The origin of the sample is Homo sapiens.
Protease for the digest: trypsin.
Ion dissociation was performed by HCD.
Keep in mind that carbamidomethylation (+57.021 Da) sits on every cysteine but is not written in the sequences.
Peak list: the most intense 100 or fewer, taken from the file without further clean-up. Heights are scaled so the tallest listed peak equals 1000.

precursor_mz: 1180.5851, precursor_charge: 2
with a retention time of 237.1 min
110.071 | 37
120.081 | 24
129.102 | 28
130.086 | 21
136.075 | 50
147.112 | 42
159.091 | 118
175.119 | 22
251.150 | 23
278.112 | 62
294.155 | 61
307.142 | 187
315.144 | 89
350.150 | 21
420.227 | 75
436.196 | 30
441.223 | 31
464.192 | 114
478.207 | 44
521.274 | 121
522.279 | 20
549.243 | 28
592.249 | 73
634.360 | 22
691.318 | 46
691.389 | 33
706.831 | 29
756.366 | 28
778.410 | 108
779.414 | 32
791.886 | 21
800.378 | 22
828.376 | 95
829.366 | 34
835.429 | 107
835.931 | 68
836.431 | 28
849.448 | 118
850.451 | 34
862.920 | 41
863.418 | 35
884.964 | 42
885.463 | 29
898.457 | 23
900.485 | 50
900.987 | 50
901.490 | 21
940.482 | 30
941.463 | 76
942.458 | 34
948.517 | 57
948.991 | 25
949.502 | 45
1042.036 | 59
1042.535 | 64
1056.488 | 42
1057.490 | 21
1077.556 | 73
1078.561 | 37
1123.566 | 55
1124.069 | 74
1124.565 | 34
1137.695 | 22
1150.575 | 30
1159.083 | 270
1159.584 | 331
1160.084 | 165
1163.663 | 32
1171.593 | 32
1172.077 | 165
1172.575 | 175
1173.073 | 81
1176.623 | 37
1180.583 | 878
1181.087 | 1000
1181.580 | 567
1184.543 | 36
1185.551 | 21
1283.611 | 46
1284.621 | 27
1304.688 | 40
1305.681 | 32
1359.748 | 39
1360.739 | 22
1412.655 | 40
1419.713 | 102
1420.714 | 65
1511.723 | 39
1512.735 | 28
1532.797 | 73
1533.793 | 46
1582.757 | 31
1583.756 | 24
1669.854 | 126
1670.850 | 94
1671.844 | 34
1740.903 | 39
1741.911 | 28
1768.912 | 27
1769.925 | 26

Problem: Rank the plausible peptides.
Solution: (+43.01)-AYWQVHLDQVEVASGLTLCK, 99%

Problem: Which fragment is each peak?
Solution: 147.112 [y(1) +K]; 307.142 [y(2) +C]; 420.227 [y(3) +L]; 521.274 [y(4) +T]; 634.360 [y(5) +L]; 778.410 [y(7) +SG]; 849.448 [y(8) +A]; 948.517 [y(9) +V]; 1077.556 [y(10) +E]; 1176.623 [y(11) +V]; 1304.688 [y(12) +Q]; 1419.713 [y(13) +D]; 1532.797 [y(14) +L]; 1669.854 [y(15) +H]; 835.429 [y(15)++]; 1768.912 [y(16) +V]; 884.964 [y(16)++]; 948.991 [y(17)++ +Q]; 1042.036 [y(18)++ +W]; 1123.566 [y(19)++ +Y]; 278.112 [b(2) +(+43.01)-AY]; 464.192 [b(3) +W]; 592.249 [b(4) +Q]; 691.318 [b(5) +V]; 828.376 [b(6) +H]; 941.463 [b(7) +L]; 1056.488 [b(8) +D]; 1184.543 [b(9) +Q]; 1283.611 [b(10) +V]; 1412.655 [b(11) +E]; 706.831 [b(11)++]; 1511.723 [b(12) +V]; 756.366 [b(12)++]; 1582.757 [b(13) +A]; 791.886 [b(13)++]; 129.102 [y(1)-H2O]; 130.086 [y(1)-NH3]; 940.482 [y(17)-NH3++]; 436.196 [a(3)]; 800.378 [a(6)]; 1172.077 [precursor-NH3++]; 1180.583 [precursor++]; 251.150 [int(HL)]; 315.144 [int(WQ)]; 350.150 [int(YW)]; 478.207 [int(YWQ)]; 110.071 [imm(H)]; 136.075 [imm(Y)]; 159.091 [imm(W)]; 522.279 [y(4) iso1]; 779.414 [y(7) iso1]; 835.931 [y(15)++ iso1]; 836.431 [y(15)++ iso2]; 850.451 [y(8) iso1]; 885.463 [y(16)++ iso1]; 1042.535 [y(18)++ iso1]; 1057.490 [b(8) iso1]; 1078.561 [y(10) iso1]; 1124.069 [y(19)++ iso1]; 1124.565 [y(19)++ iso2]; 1172.575 [precursor-NH3++ iso1]; 1173.073 [precursor-NH3++ iso2]; 1181.087 [precursor++ iso1]; 1181.580 [precursor++ iso2]; 1185.551 [b(9) iso1]; 1284.621 [b(10) iso1]; 1305.681 [y(12) iso1]; 1420.714 [y(13) iso1]; 1512.735 [b(12) iso1]; 1533.793 [y(14) iso1]; 1583.756 [b(13) iso1]; 1670.850 [y(15) iso1]; 1671.844 [y(15) iso2]; 1769.925 [y(16) iso1]

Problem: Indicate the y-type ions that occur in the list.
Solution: y1, y2, y3, y4, y5, y7, y8, y9, y10, y11, y12, y13, y14, y15, y16, y17, y18 and y19.

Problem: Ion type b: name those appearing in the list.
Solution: b2, b3, b4, b5, b6, b7, b8, b9, b10, b11, b12 and b13.

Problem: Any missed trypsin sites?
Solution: No.